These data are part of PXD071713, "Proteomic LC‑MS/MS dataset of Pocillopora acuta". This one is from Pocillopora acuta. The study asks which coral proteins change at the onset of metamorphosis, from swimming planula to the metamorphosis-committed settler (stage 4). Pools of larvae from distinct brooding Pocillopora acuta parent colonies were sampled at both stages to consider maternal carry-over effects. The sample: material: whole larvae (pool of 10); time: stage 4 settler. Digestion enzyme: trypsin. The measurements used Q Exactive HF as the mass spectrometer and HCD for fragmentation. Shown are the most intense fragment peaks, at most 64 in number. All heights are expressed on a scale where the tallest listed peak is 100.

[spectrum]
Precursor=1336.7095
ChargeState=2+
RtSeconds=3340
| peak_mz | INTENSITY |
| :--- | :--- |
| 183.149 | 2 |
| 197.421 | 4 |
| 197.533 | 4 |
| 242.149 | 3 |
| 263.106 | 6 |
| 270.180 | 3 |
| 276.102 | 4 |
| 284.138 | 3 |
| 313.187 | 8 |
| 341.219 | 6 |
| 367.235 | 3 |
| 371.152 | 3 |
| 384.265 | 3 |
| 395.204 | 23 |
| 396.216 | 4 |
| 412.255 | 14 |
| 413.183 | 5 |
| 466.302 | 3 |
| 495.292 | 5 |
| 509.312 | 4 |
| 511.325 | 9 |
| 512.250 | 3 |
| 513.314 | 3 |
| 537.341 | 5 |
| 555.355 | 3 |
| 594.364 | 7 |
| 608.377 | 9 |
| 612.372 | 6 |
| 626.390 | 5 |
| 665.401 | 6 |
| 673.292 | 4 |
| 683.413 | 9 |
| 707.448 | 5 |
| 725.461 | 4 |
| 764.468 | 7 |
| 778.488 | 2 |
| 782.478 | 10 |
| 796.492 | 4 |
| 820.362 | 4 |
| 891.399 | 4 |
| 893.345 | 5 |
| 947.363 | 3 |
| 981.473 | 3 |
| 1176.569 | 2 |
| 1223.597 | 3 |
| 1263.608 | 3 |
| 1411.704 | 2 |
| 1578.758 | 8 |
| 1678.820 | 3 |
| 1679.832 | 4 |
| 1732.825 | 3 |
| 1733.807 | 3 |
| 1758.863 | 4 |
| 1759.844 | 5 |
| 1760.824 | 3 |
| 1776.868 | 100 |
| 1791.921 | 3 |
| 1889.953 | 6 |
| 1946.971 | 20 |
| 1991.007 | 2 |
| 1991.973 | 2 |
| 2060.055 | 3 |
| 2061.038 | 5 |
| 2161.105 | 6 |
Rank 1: VVAAAVTLGIPTPAFSTALAFYDGYR selected as M+1
Est. probability: 90%
Other candidates: -
Molecular formula: C126H191N29O35
Bond coverage: 15 of 25
Measured neutral mass: 2671.404 Da (M+1 peak)
Order taken from the database: V1-A3, P11-T12, P13-F15, T17-L19, Y22-D23, G24-R26
Peak identities:
- int VAA, 242.149
- b3, 270.180
- int VAAA, 313.187
- b4, 341.219
- y3, 395.204
- b5, 412.255
- b6, 511.325
- b7-H2O, 594.364
- b7, 612.372
- y5, 673.292
- b8-H2O, 707.448
- b8, 725.461
- b9-H2O, 764.468
- b9, 782.478
- y6, 820.362
- y7, 891.399
- y10, 1176.569
- y11, 1263.608
- y14, 1578.758
- y16-H2O, 1758.863
- y16-NH3, 1759.844
- y16, 1776.868
- y17, 1889.953
- y18, 1946.971
- y19, 2060.055
- y20, 2161.105